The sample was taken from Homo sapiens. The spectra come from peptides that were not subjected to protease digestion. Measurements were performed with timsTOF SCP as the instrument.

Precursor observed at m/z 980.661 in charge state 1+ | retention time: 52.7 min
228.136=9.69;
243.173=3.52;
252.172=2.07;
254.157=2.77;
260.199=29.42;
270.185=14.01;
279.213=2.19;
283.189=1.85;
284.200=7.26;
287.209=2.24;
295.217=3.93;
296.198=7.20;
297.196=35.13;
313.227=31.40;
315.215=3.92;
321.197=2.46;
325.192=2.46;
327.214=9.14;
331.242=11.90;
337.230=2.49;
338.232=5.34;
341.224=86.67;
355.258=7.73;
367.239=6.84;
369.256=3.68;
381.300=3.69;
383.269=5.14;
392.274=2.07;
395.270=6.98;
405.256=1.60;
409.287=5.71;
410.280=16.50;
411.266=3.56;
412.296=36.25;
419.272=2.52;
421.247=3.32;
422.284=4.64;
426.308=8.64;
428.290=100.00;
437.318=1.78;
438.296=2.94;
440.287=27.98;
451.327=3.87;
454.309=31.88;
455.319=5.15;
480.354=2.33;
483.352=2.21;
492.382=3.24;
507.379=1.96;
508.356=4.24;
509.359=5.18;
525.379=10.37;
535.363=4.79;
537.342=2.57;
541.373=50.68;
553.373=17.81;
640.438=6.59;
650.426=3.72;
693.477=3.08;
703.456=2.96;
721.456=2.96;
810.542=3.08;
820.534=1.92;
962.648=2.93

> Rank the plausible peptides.
AVGLVLPAKL
Chance of being right: 0.99
Next best: none

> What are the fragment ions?
228.136 (b3), 260.199 (y2), 270.185 (int. VGL), 297.196 (int. PAK), 313.227 (y3-H2O), 331.242 (y3), 341.224 (b4), 369.256 (int. VGLV), 383.269 (int. GLVL), 410.280 (y4-H2O), 412.296 (a5), 422.284 (b5-H2O), 428.290 (y4), 440.287 (b5), 525.379 (a6), 535.363 (b6-H2O), 541.373 (y5), 553.373 (b6), 640.438 (y6), 650.426 (b7), 693.477 (a8), 703.456 (b8-H2O), 721.456 (b8), 810.542 (y8), 962.648 (parent-H2O)

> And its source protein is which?
Short-chain dehydrogenase/reductase 3 (DHRS3, O75911), residues 24 to 33.